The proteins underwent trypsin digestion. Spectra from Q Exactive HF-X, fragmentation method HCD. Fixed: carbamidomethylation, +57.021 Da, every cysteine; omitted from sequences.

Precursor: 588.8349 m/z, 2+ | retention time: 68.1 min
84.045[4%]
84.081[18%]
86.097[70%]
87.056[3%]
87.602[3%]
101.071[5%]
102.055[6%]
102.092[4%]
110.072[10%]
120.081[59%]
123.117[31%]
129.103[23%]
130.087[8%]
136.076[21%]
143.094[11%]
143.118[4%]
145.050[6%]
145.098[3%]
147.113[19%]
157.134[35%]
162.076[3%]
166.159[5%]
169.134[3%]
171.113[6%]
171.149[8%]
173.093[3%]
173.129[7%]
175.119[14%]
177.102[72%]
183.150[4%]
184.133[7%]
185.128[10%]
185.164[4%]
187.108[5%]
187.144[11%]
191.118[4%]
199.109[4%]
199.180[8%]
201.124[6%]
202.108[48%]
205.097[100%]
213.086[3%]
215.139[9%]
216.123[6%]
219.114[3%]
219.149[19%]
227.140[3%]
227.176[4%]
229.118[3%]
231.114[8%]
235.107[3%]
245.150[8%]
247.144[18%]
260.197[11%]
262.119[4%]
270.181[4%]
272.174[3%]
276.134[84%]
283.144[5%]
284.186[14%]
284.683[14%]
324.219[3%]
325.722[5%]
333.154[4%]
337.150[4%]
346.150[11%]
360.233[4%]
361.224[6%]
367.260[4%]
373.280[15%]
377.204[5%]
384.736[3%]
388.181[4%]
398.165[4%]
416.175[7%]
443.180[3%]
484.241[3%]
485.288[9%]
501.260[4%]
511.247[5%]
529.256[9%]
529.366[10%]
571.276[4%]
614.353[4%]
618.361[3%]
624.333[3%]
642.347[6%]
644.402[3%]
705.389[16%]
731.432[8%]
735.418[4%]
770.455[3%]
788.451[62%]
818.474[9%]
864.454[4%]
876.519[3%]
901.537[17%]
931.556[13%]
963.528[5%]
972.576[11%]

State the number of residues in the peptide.
Residues: 12.

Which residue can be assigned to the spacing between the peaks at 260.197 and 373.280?
gap=113.083; residue=leucine or isoleucine (L/I); residue mass=113.084

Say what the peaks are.
147.113 = y1 | 260.197 = y2 | 373.280 = y3 | 529.366 = y5 | 644.402 = y6 | 731.432 = y7 | 788.451 = y8 | 901.537 = y9 | 972.576 = y10 | 205.097 = b2 | 276.134 = b3 | 129.103 = y1-18 | 130.087 = y1-17 | 177.102 = a2 | 143.118 = int IG-28 | 157.134 = int AI-28 | 171.113 = int IG | 185.128 = int AI | 191.118 = int FA-28 | 199.180 = int LL-28 | 219.114 = int FA | 227.176 = int LL | 270.181 = int GVL | 84.081 = Imm-K-17 | 86.097 = Imm-L/I | 120.081 = Imm-F

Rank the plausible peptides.
GFAIGSDGVLLK
Confidence in the match: 99%
Probably mixed in: FVLLSSVGVTR/2 at m/z 589.35, with 175.119 = y1 | 247.144 = b2 | 618.361 = y6 | 705.389 = y7 | 818.474 = y8 | 931.556 = y9